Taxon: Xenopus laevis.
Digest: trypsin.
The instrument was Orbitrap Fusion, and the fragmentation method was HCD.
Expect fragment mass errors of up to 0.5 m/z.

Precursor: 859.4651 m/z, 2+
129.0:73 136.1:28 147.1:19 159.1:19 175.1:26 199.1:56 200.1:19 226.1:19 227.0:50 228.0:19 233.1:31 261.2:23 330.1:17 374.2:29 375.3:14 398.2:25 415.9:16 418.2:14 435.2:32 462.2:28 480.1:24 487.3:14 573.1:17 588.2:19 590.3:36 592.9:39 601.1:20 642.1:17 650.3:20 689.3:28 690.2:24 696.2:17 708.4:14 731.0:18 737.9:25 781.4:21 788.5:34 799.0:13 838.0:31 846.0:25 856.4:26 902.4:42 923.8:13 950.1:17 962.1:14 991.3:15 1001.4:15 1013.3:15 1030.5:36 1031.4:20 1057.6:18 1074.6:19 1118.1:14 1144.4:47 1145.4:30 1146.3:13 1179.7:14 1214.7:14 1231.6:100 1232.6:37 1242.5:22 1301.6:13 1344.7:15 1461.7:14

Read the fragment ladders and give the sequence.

Precursor at m/z 859.4651 and 2+, hence neutral mass 1716.916 Da.

y ions read from the C-terminal end; the starting point is water plus a proton (19.018):
y1 175.1: +156.1 = R
y 462.2: +287.1 = a gap, perhaps M + R, or T + W
y 590.3: +128.1 = K/Q
y 689.3: +99.0 = V
y 788.5: +99.2 = V
y 902.4: +113.9 = N
y 1030.5: +128.1 = K/Q
y 1144.4: +113.9 = N
y 1231.6: +87.2 = S
y 1344.7: +113.1 = L/I
Last y ion to whole peptide (MH+): 373.2 = a gap, left open

b ladder (N-terminus first), start = proton (1.007):
b2 227.0: +226.0 = a gap, perhaps E + P, or L/I + L/I
b3 374.2: +147.2 = F
b4 487.3: +113.1 = L/I

Combined: [gap 226.0]FLSN(K/Q)NVV(K/Q)[gap 287.1]R. These steps give only the mass of each gap. Any L could be I.

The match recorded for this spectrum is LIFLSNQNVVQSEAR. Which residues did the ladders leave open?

226.0 Da is LI, whose residues add up to 226.168.
287.1 Da is SEA, whose residues add up to 287.112.
Total: 1716.916 Da calculated, 1716.916 Da from the precursor.

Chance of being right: 99%
Fragment ions: 175.1 = y1, 199.1 = a2, 227.0 = b2, 374.2 = b3, 462.2 = y4, 487.3 = b4, 590.3 = y5, 689.3 = y6, 788.5 = y7, 902.4 = y8, 1030.5 = y9, 1031.4 = y9 M+1, 1144.4 = y10, 1145.4 = y10 M+1, 1231.6 = y11, 1232.6 = y11 M+1, 1344.7 = y12